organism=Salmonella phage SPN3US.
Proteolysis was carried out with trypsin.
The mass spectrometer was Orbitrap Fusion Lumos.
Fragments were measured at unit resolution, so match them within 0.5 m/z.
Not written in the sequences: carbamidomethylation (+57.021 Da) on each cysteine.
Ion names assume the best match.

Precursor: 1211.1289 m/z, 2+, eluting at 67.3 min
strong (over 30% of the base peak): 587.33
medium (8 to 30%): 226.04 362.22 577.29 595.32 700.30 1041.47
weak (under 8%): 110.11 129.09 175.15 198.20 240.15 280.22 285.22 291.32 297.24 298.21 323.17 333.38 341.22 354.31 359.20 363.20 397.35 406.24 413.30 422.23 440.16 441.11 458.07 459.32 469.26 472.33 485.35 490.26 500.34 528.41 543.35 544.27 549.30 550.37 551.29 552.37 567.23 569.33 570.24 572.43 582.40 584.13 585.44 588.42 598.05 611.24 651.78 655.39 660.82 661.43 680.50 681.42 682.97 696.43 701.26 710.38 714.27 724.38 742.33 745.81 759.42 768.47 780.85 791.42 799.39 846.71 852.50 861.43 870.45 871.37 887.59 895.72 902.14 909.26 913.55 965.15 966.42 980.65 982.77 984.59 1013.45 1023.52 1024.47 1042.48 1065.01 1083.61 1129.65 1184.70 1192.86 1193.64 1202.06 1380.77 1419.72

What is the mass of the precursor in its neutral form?
Computed: 2420.243 Da. Method: (m/z − 1.00728) × 2.

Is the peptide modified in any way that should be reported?
Yes, acetylation on the N-terminus.

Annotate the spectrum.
{"291.32": "y3", "362.22": "y4", "490.26": "y5", "587.33": "y6", "700.30": "y7", "913.55": "y9", "984.59": "y10", "1083.61": "y11", "1184.70": "y12", "1380.77": "y14", "359.20": "b3", "595.32": "b5", "742.33": "b6", "870.45": "b7", "1041.47": "b9", "472.33": "y5-18", "569.33": "y6-18", "240.15": "b2-18", "341.22": "b3-18", "440.16": "b4-18", "577.29": "b5-18", "724.38": "b6-18", "852.50": "b7-18", "1023.52": "b9-18", "1419.72": "b13-18", "567.23": "a5", "1013.45": "a9", "110.11": "Imm-H", "363.20": "y4 iso1", "588.42": "y6 iso1", "701.26": "y7 iso1", "871.37": "b7 iso1", "1042.48": "b9 iso1"}

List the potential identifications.
(ac)-SQTVHFQGNPVTVANVIPQAGSK
Certainty: 99%
Alternative assignments: none in contention

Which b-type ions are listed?
b3, b5, b6, b7 and b9.

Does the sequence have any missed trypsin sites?
It has none.

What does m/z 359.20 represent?
m/z 359.20 is due to b3, that is, the first 3 residues (SQT), charge 1+.